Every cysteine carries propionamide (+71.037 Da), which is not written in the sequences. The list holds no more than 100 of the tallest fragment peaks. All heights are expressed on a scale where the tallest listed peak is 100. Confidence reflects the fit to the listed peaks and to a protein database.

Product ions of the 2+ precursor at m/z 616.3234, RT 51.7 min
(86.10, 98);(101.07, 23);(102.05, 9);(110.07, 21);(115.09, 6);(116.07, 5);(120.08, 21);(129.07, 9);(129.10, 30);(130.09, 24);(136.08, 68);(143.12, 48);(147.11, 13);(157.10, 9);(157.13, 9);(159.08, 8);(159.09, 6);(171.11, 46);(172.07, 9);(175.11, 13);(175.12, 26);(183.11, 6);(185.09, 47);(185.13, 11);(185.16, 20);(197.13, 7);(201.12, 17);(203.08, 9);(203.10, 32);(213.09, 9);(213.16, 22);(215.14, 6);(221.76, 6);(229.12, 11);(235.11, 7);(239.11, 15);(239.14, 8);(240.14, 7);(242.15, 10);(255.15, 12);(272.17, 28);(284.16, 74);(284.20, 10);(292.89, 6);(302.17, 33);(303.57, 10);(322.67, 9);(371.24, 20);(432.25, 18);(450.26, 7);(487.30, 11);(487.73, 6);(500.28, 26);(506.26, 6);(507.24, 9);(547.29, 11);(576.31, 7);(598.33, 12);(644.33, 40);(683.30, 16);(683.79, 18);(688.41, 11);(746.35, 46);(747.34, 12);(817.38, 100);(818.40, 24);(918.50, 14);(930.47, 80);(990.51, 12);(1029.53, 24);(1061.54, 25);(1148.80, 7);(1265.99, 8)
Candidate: TTVLAMDQ(deam)VPR
Est. probability: 99%
Close rivals: none close
Modifications: deamidation on Q8 | Elemental formula: C52H90N14O18S | Theoretical neutral mass: 1230.6278 Da | Error: +3.6 ppm | Source protein: NAD(P) transhydrogenase, mitochondrial (NNT, P11024) | Protein's organism: Bos taurus | Observed mass: 1230.632 Da | Order not shown by the fragments: M6-D7
Assigned peaks: 86.10: imm(L/I), 157.13: int. LA-CO, 175.11: a(2), 175.12: y(1), 183.11: int. TV-H2O, 185.09: b(2)-H2O, 185.13: int. LA, 185.16: int. VL-CO, 197.13: int. VP, 201.12: int. TV, 203.08: int. AM, 203.10: b(2), 213.16: int. VL, 229.12: int. Q(deam)V, 255.15: y(2)-NH3, 272.17: y(2), 284.16: b(3)-H2O, 284.20: int. VLA, 302.17: b(3), 371.24: y(3), 500.28: y(4), 506.26: y(9)-H2O^2, 746.35: y(6), 817.38: y(7), 930.47: y(8), 1029.53: y(9)

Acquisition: Source organism: Bos taurus. The sample: strain: German Holstein; material: kidney cortex and medulla; medium: total mixed ration, 15% crude protein. Digested with trypsin. The data come from Q Exactive HF.